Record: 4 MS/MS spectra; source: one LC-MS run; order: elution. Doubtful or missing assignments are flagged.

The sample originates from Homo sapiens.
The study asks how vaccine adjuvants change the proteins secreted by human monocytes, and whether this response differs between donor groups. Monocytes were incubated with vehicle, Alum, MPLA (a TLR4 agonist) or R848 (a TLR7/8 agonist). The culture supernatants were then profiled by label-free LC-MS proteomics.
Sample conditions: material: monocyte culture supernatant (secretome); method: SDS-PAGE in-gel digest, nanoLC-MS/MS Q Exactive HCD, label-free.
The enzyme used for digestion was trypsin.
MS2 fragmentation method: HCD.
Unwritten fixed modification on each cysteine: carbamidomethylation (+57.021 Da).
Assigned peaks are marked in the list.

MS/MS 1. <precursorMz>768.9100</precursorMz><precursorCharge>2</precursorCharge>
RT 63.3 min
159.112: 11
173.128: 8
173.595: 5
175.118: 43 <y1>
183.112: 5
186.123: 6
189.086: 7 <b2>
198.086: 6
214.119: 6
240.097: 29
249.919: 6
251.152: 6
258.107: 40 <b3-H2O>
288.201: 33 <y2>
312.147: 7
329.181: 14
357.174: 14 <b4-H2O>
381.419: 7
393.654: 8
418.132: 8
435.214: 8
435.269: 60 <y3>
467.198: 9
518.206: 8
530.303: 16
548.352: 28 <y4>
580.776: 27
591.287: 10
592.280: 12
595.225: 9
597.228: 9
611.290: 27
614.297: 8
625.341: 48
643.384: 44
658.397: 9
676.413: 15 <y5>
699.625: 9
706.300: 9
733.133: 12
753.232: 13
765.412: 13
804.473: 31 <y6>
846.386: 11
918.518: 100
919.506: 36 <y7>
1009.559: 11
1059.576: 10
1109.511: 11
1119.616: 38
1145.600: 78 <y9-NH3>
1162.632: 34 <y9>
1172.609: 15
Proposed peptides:
1) STSVSRN(+0.98)QQIFLR, probability 70%
2) STSVSRNQ(+0.98)QIFLR, probability 15%
3) STSVSR(+0.98)NQQIFLR, probability 10%
Same sequence; the site is what is uncertain.
Taxon: Homo sapiens

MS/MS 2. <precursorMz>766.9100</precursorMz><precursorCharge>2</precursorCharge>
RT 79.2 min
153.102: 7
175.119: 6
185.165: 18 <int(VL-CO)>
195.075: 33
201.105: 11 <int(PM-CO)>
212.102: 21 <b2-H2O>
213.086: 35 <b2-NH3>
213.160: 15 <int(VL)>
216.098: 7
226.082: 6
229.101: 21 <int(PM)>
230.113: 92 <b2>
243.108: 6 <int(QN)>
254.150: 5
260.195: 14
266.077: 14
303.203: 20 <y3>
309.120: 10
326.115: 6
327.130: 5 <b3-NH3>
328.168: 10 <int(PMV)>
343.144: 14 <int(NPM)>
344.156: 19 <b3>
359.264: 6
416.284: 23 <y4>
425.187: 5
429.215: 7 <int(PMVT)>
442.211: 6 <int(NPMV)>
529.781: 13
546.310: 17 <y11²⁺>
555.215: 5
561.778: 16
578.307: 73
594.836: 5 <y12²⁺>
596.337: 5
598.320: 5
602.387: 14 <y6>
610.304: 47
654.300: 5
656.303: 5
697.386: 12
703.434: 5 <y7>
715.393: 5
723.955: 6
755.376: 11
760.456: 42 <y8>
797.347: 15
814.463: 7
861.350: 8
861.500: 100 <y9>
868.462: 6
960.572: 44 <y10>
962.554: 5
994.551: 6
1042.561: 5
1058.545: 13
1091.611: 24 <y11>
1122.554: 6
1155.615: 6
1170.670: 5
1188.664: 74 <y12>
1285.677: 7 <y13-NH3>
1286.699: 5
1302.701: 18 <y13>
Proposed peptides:
1) TQNPMVTGTSVLGVK with an M+1 precursor, probability 90%
Mods: none | Bonds covered: 10 of 14 | Taxon: Homo sapiens

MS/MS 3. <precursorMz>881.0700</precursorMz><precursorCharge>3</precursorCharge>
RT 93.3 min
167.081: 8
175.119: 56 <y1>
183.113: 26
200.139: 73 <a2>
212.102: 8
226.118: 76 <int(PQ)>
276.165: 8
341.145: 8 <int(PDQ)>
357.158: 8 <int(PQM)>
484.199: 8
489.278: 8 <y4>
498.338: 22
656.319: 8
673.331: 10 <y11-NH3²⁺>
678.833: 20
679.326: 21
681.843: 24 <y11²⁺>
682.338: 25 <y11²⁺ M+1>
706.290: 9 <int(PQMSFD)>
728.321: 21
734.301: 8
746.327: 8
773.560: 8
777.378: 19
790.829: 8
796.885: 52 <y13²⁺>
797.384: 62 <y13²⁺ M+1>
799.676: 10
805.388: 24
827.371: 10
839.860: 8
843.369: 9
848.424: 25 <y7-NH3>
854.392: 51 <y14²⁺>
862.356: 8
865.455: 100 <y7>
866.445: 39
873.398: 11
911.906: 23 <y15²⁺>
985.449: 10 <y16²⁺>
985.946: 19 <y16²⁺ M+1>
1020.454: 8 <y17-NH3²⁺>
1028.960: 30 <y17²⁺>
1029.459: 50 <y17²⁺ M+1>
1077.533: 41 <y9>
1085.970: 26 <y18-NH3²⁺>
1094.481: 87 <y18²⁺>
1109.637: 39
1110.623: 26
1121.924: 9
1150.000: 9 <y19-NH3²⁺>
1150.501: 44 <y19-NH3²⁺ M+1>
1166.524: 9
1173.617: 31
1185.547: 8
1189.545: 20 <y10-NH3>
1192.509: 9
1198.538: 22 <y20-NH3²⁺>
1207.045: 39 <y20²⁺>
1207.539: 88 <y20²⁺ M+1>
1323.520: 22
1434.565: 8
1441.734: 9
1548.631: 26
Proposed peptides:
1) NIPQMSFDDTEREPDQTFSLNR with an M+1 precursor, probability 60%
2) N(+0.98)IPQMSFDDTEREPDQTFSLNR, probability 20%
3) NIPQ(+0.98)MSFDDTEREPDQTFSLNR, probability 5%
Taxon: Homo sapiens

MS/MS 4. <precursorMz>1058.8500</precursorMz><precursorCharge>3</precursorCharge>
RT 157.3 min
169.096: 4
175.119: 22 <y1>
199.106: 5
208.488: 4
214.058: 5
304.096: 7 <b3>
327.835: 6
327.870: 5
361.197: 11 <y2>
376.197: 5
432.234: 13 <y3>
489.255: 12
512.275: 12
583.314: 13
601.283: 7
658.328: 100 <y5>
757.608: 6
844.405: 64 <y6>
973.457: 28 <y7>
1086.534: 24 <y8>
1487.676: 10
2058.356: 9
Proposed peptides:
1) GMDLEETSVLTQALAQSGQQLEWPEAWR with an M+1 precursor, probability 85%
Mods: none | Bonds covered: 8 of 27 | Taxon: Homo sapiens